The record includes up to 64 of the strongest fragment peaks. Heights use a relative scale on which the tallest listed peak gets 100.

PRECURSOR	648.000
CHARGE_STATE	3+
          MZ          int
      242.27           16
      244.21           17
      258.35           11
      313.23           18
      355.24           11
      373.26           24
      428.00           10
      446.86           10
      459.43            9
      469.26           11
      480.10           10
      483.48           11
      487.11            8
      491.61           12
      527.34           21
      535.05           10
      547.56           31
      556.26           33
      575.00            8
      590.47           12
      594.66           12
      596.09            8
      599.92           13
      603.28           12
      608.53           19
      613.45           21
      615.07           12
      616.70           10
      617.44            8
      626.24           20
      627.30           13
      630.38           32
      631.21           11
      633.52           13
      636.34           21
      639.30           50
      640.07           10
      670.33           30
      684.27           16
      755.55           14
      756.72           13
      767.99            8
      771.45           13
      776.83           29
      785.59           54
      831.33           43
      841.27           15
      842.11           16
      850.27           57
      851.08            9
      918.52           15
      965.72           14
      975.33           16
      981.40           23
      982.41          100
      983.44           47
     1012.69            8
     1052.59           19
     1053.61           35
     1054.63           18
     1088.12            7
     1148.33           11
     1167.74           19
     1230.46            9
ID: IQQVSNPSGTVSSGGLGEPK, probability 99%
Calculated mass: 1940.9803 Da; Intensity explained: 31%; Cleavages seen: 7 of 19; From protein: Glucoamylase (M408DRAFT_328496, A0A0C2WVD7); Taxon: Serendipita vermifera
Annotated peaks: 242.27 = b2+, 244.21 = y2+, 355.24 = y3-H2O+, 373.26 = y3+, 469.26 = b4+, 547.56 = b11-H2O++, 556.26 = b5+ or b11++, 599.92 = b12++, 639.30 = y7-H2O+, 670.33 = b6+, 785.59 = b17++, 831.33 = y9+, 850.27 = b18++

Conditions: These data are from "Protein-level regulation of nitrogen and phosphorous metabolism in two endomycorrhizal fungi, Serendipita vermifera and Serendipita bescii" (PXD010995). The origin of the sample is Serendipita vermifera MAFF 305830. The sample: method: 2D LC-MS/MS, LTQ Orbitrap. The sample was digested using trypsin. Fragments were measured at unit resolution, so match them within 0.5 m/z.